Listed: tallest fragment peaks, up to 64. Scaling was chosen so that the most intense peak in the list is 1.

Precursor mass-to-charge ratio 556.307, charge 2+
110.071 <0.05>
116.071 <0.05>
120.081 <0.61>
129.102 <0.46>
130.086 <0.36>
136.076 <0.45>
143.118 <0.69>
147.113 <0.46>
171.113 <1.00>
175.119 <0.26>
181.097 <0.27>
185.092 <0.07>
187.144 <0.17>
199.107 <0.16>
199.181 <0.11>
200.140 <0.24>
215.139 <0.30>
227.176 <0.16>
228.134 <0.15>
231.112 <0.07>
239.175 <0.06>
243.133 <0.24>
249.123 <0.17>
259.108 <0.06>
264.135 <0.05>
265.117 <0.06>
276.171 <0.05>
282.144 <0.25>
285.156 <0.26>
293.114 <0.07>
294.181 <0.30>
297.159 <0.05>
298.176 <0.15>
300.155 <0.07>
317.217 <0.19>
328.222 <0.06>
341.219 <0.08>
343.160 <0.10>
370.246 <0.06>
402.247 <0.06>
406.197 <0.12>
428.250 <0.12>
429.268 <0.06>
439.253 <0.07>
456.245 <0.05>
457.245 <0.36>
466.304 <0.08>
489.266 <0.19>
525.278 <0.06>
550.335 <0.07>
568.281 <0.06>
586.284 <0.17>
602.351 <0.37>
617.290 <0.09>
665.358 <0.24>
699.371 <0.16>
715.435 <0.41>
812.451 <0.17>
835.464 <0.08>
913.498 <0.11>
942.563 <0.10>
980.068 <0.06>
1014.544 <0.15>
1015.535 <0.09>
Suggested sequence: PTTLLEYFK
Estimated probability: 99%
Modifications: none; Theoretical neutral mass: 1110.5961 Da; Share of listed intensity explained: 58%; Protein match: Putative phosphate acyltransferase (plsC, S6A200); Stretches of unproven order: none
Ion assignments: 171.113: a2, 120.081: imm(F), 147.113: y1, 129.102: y1-18, 136.076: imm(Y), 457.245: y3, 130.086: y1-17, 294.181: y2, 215.139: int(TL), 181.097: b2-18, 282.144: b3-18, 243.133: int(LE), 586.284: y4, 812.451: y6, 187.144: int(TL-28), 199.107: b2, 227.176: int(LL), 699.371: y5, 1014.544: y8, 406.197: int(LEY), 913.498: y7, 199.181: int(LL-28), 300.155: b3, 293.114: int(EY), 328.222: int(TLL), 568.281: y4-18, 265.117: int(EY-28), 429.268: int(TTLL), 276.171: y2-18

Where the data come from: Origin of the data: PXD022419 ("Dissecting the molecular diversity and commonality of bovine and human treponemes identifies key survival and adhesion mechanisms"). Recorded for this sample: organism: Treponema pedis; material: cell pellet. Proteolysis was carried out with trypsin. The measurements were made on Q Exactive.